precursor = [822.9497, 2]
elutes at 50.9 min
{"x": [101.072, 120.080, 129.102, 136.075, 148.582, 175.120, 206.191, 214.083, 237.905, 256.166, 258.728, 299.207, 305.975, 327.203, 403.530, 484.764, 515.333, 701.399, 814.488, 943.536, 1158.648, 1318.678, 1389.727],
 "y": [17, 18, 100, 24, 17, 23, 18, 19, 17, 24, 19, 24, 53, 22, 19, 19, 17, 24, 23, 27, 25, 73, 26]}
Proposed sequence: AALAC[Carbamidomethyl]SKELWILNR
Confidence: confident
Mods: carbamidomethylation on C5
Theoretical neutral mass: 1643.8817 Da
Precursor error: +1.9 ppm
Matched intensity: 48%
Backbone bonds with an ion: 8 of 13
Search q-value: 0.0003
Source protein: Aminopeptidase N (ANPEP, P15144)
Organism: Homo sapiens
Peak labels: 175.120 (y1) | 515.333 (y4) | 701.399 (y5) | 814.488 (y6) | 943.536 (y7) | 1158.648 (y9) | 1318.678 (y10) | 1389.727 (y11) | 256.166 (b3) | 327.203 (b4) | 299.207 (a4)

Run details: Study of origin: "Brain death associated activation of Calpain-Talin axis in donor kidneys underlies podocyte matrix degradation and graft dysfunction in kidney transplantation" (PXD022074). The analysed material came from Homo sapiens. Sample conditions: run type: fraction series; material: kidney cortex biopsy, pooled; fraction: gel slice 06. The digest was prepared with trypsin. Instrument: Q Exactive HF.